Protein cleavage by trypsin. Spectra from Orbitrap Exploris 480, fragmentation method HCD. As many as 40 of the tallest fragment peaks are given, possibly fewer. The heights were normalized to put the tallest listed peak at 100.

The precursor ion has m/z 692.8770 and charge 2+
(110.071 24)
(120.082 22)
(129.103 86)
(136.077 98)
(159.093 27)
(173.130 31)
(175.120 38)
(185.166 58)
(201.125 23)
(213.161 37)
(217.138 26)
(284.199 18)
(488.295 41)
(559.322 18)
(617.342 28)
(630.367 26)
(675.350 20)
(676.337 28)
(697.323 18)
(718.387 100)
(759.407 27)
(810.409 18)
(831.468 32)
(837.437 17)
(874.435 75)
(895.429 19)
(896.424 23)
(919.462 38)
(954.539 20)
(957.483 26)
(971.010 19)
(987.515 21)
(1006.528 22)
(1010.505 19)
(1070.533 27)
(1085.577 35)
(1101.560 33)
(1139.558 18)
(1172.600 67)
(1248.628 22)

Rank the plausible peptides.
LVANLDEAAAEIR (confidence 99%)

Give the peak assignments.
175.12 is y_1 +R | 559.32 is y_5 | 630.37 is y_6 +A | 759.41 is y_7 +E | 874.44 is y_8 +D | 987.52 is y_9 +L | 1101.56 is y_10 +N | 1172.60 is y_11 +A | 213.16 is b_2 +LV | 284.20 is b_3 +A | 185.17 is a_2
Probable co-eluting peptide: KLPQEFIDNYLTEGGARK, charge 3, m/z 693.71; its peaks: 488.30 is y_5 | 617.34 is y_6 | 718.39 is y_7 | 1085.58 is b_9 | 1248.63 is b_10